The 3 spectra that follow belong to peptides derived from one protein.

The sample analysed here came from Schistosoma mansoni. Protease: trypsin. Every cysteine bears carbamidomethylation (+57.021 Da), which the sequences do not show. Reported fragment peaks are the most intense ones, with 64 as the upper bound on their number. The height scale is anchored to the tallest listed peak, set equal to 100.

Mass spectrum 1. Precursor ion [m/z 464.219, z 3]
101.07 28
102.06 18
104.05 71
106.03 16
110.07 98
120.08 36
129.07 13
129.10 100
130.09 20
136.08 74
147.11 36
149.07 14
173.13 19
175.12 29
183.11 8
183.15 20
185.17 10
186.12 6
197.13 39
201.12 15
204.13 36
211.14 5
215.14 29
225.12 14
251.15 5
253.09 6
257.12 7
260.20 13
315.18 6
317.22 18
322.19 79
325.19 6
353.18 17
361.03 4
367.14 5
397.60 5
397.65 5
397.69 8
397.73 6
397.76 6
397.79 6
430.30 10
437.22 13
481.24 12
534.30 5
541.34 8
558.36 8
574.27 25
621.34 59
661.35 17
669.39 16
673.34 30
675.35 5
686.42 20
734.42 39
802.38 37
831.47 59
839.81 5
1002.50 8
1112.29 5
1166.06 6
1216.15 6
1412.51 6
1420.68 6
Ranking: {"MQESLEVHDFR": "confident"}
Interpreted peaks: 101.07 imm Q | 102.06 imm E | 104.05 imm M | 110.07 imm H | 120.08 imm F | 175.12 y1 | 322.19 y2 | 437.22 y3 | 574.27 y4 | 673.34 y5 | 802.38 y6 | 1002.50 y8
Further peaks fit a co-eluting peptide: EIQQILGK/2 at m/z 464.78, with 147.11 y1 | 204.13 y2 | 317.22 y3 | 430.30 y4 | 558.36 y5 | 686.42 y6

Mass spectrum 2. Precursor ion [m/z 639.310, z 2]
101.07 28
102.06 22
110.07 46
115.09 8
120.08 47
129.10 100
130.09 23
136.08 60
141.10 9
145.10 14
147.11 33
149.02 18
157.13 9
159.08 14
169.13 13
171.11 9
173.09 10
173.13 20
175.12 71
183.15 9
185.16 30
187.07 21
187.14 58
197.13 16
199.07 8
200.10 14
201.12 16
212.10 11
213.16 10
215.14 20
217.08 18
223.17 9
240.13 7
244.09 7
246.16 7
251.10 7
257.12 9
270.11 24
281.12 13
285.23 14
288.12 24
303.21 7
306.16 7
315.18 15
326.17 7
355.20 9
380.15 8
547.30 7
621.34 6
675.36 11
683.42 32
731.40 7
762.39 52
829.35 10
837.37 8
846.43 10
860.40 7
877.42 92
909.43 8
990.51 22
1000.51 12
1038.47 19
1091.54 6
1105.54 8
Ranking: {"ADTIDSQQLMR": "confident"}
Interpreted peaks: 101.07 imm Q | 159.08 a2 | 175.12 y1 | 187.07 b2 | 270.11 b3-18 | 288.12 b3 | 306.16 y2 | 547.30 y4 | 675.36 y5 | 762.39 y6 | 860.40 y7-17 | 877.42 y7 | 990.51 y8

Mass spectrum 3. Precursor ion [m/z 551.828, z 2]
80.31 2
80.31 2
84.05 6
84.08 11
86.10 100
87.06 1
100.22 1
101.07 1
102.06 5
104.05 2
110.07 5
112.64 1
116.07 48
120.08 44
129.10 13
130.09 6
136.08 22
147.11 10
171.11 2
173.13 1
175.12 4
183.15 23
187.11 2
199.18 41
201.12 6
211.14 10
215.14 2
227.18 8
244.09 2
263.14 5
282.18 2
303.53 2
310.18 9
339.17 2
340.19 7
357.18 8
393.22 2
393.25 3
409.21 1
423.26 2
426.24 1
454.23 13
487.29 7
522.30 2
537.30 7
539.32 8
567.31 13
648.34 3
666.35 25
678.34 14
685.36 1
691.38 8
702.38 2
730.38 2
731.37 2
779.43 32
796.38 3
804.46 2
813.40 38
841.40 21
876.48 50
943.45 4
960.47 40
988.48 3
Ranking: {"LLPLENLYK": "confident"}
Interpreted peaks: 84.05 imm E-18 | 84.08 imm K-17 | 86.10 imm L/I | 87.06 imm N | 102.06 imm E | 129.10 y1-18 | 130.09 y1-17 | 136.08 imm Y | 147.11 y1 | 183.15 int(LP-28) | 199.18 a2 | 211.14 int(LP) | 227.18 b2 | 244.09 int(EN) | 310.18 y2 | 339.17 int(LEN-18) | 340.19 int(PLE) | 357.18 int(LEN) | 423.26 y3 | 454.23 int(PLEN) | 537.30 y4 | 567.31 int(PLENL) | 648.34 y5-18 | 666.35 y5 | 730.38 int(PLENLY) | 779.43 y6 | 876.48 y7

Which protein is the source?
Eh domain containing/past-1-related (A0A3Q0KGY0).

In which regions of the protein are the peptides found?
LLPLENLYK (31-39), ADTIDSQQLMR (219-229), MQESLEVHDFR (357-367).

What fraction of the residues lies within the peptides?
Sequence coverage: 31/544 residues, 6%.